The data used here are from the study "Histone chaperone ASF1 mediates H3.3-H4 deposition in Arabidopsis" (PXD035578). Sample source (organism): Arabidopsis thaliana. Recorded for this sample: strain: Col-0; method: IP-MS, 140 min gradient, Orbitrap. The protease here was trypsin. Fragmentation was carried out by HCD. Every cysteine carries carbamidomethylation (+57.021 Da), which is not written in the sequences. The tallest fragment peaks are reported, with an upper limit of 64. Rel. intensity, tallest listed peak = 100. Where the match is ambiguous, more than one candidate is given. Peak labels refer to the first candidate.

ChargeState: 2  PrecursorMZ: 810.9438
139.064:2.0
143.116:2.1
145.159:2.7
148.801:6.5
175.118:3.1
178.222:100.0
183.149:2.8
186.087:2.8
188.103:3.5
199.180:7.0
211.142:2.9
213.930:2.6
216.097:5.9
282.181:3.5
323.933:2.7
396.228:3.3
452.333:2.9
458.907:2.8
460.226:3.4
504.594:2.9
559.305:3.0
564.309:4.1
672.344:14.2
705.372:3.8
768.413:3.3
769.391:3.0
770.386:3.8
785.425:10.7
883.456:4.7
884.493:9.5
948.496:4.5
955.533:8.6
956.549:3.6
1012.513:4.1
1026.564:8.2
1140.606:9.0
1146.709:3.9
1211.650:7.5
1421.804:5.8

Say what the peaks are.
175.118: y(1), 672.344: y(6), 785.425: y(7), 884.493: y(8), 955.533: y(9), 1026.564: y(10), 1140.606: y(11), 1211.650: y(12), 1421.804: y(14), 768.413: y(7)-17, 282.181: internal-API

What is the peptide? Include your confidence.
QAPIANAAVLPQSQGR 0.99

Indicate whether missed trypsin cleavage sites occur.
Missed sites: 0.

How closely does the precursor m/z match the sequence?
Expected m/z 810.9445; deviation -0.8 ppm.

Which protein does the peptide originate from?
Rhomboid-like protein 15 (RBL15, Q8LB17), residues 344 to 359.